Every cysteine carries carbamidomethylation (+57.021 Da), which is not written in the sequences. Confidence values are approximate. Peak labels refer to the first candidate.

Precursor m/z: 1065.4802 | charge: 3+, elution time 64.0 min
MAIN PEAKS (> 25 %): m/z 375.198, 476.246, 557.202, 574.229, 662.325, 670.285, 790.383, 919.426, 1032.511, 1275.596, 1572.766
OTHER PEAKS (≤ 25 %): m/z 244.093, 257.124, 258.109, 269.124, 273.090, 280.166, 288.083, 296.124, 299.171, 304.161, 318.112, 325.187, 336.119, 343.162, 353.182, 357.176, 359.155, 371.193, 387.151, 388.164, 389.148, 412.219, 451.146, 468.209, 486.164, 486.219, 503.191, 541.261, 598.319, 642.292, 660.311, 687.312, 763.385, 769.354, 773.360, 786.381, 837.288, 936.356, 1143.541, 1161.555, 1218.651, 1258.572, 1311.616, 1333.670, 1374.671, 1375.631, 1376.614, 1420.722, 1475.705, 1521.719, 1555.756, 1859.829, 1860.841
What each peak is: y2 +ER 304.161; y3 +A 375.198; y4 +T 476.246; y5 +W 662.325; y6 +Q 790.383; y7 +E 919.426; y8 +L 1032.511; y9 +E 1161.555; y10 +N 1275.596; y11 +V 1374.671; y12 +T 1475.705; y13 +P 1572.766; y16 +GDD 1859.829; b3 +DAM 318.112; b4 +A 389.148; b5 +N 503.191; b6 +A 574.229; b7 +L 687.312; b8 +V 786.381; y6-NH3 773.360; y9-H2O 1143.541; y10-NH3 1258.572; b5-NH3 486.164; b6-NH3 557.202; b7-NH3 670.285; b8-NH3 769.354; internal NE 244.093; internal ANA 257.124; internal EQ 258.109; internal GDD 288.083; internal NAL 299.171; internal YGD 336.119; internal VNE 343.162; internal LEQ-H2O 353.182; internal NEL 357.176; internal LEQ 371.193; internal VGDD 387.151; internal AMAN 388.164; internal PTVN 412.219; internal YGDD 451.146; internal NELE 486.219; internal PTVNE 541.261; y16 isotope 1860.841
Match: DAMANALVGDDVYGDDPTVNELEQWTAER
Chance of being right: 0.99
Monoisotopic mass: 3193.4146 Da
Matched intensity: 82%
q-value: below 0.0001
Source protein: L-allo-threonine aldolase (gly, B6ERK3)
Protein's organism: Aliivibrio salmonicida
Stretches of unproven order: D1-M3, G9-Y13, G14-D16, E28-R29

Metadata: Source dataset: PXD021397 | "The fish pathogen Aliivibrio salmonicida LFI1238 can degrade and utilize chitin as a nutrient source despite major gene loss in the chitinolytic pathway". The sample was prepared from Aliivibrio salmonicida LFI1238. Sample conditions: strain: LFI1238; medium: minimal medium with 1% beta-chitin as sole carbon source; time: mid-exponential phase. Proteins were proteolysed with trypsin. Measured on Q Exactive (HCD).